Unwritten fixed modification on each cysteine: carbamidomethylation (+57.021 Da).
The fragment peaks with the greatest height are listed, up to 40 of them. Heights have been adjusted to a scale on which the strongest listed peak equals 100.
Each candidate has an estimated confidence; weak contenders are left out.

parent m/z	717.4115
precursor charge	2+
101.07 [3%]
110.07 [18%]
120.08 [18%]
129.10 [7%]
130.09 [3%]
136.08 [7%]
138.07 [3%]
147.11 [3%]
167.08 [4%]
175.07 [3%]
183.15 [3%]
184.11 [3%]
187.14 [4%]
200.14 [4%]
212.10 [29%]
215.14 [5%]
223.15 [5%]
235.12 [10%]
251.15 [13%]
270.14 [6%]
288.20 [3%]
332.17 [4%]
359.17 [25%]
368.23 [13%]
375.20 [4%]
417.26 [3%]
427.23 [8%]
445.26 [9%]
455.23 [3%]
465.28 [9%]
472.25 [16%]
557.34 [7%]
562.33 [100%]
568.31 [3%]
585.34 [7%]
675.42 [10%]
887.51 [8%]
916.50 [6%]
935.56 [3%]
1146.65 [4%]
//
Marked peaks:
* 368.23 = y3+
* 465.28 = y4+
* 562.33 = y5+
* 675.42 = y6+
* 1146.65 = y10+
* 175.07 = b2+
* 270.14 = b3-H2O+
* 184.11 = int(PN-CO)
* 212.10 = int(PN)
* 223.15 = int(HL-CO)
* 235.12 = int(PH)
* 251.15 = int(HL)
* 332.17 = int(PPH)
* 359.17 = int(PNF)
* 375.20 = int(NFL)
* 445.26 = int(LPPH)
* 472.25 = int(IPNF)
* 585.34 = int(PNFLL)
* 110.07 = immonium H
* 120.08 = immonium F
Candidates:
#1 SSIPNFLLPPHLV: 99%
Modified residues: none | Chemical formula: C69H108N16O17 | Precursor error: +0.4 ppm | Matched intensity: 78% | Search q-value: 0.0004 | Protein match: Multifunctional methyltransferase subunit trm112 (DASC09_022000, A0AAV5QK54) | Residues: 117-129 | Order not fixed by the main ion series: P4-L7, H11-V13

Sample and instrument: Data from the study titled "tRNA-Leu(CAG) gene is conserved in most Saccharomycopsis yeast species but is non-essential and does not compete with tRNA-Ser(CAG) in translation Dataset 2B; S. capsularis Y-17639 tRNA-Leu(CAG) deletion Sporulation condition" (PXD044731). The sample analysed here came from Saccharomycopsis capsularis. Sample details: strain: NRRL Y-17639; genotype: tRNA-Leu(CAG) deletion; material: cells; treatment: sporulation condition; medium: YM agar; time: 24 days at 25 °C. Digestion protease: trypsin. Tandem mass spectra were obtained on Q Exactive. Peaks come from MaxQuant's processed lists, in which most multiply charged fragments are given as 1+.